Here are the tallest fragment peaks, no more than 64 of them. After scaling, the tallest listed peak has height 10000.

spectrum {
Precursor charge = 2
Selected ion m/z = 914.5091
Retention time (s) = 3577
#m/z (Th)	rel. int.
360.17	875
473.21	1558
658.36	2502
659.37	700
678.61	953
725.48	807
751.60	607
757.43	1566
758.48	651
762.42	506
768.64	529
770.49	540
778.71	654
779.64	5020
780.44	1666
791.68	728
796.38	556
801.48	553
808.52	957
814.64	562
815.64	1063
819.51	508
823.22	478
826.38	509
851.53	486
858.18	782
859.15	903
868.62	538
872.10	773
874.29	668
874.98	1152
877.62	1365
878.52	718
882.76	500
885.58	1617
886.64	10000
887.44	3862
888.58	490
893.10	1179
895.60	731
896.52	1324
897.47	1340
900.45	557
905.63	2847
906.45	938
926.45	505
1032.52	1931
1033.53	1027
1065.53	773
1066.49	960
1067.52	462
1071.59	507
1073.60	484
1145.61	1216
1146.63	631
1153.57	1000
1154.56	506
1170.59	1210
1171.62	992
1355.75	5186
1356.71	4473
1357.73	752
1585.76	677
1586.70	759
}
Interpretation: NMNLPILFQVPDVLSK, 99%
Modified residues: none; Precursor error: +3.9 ppm; Bonds covered: 7 of 15; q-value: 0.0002; Order not fixed by the main ion series: N1-N3, P5-I6, P11-K16
Labelled peaks:
b3: 360.17
b4: 473.21
y6: 658.36
y6 iso1: 659.37
y12++: 678.61
y7: 757.43
y7 iso1: 758.48
b7: 796.38
y8: 885.58
parent-H2O++: 905.63
b8-NH3: 926.45
y9: 1032.52
y9 iso1: 1033.53
b9: 1071.59
y10: 1145.61
y10 iso1: 1146.63
b10-NH3: 1153.57
b10-NH3 iso1: 1154.56
b10: 1170.59
b10 iso1: 1171.62
y12: 1355.75
y12 iso1: 1356.71

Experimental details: Conditions of this sample: run type: standard; material: synthetic tryptic peptide pool. Instrument used: Orbitrap Fusion ETD. Fragmentation used: CID. The fragment scans are low resolution (about ±0.5 m/z). The peptides are synthetic standards.